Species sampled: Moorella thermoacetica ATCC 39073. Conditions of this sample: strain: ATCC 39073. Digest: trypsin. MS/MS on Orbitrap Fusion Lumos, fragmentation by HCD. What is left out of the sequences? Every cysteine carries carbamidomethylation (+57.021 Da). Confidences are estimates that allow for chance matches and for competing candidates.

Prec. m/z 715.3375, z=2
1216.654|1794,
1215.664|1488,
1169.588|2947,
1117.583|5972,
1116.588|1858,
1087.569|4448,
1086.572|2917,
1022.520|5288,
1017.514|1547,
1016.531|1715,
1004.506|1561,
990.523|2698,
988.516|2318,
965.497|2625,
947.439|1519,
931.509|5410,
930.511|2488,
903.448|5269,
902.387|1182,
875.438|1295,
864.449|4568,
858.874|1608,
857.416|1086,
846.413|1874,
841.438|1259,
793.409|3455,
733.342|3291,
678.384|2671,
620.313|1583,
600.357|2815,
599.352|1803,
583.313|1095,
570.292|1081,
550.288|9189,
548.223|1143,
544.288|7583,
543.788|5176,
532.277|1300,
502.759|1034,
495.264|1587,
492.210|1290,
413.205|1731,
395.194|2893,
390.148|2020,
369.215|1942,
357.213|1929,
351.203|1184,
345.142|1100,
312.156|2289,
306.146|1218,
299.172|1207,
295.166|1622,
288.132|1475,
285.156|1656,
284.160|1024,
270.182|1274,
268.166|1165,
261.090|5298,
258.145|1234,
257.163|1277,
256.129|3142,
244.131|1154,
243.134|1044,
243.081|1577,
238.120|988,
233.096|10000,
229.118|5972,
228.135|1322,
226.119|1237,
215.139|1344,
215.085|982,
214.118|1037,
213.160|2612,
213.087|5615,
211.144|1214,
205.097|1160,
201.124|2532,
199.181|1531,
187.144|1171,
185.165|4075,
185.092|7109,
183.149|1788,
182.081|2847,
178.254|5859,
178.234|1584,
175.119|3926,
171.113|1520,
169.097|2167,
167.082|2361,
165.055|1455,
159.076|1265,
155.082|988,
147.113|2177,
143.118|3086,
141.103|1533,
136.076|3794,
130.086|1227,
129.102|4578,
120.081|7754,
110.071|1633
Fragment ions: 182.081 y1; 295.166 y2; 550.288 y5; 678.384 y6; 793.409 y7; 864.449 y8; 965.497 y9; 1022.520 y10; 1169.588 y11; 261.090 b2; 532.277 y5-H2O; 1004.506 y10-H2O; 502.759 y10-H2O++; 243.081 b2-H2O; 390.148 b3-H2O; 548.223 b5-H2O; 233.096 a2; 238.120 PGT-H2O internal; 256.129 PGT internal; 306.146 FGT internal; 345.142 GTAD internal; 369.215 PGTL internal; 120.081 imm. F; 136.076 imm. Y
Matches:
- EMFGTADKPGTLY	99%
Modifications: none; Elemental formula: C64H96N14O21S; Theoretical neutral mass: 1428.6595 Da; Explained intensity: 31%; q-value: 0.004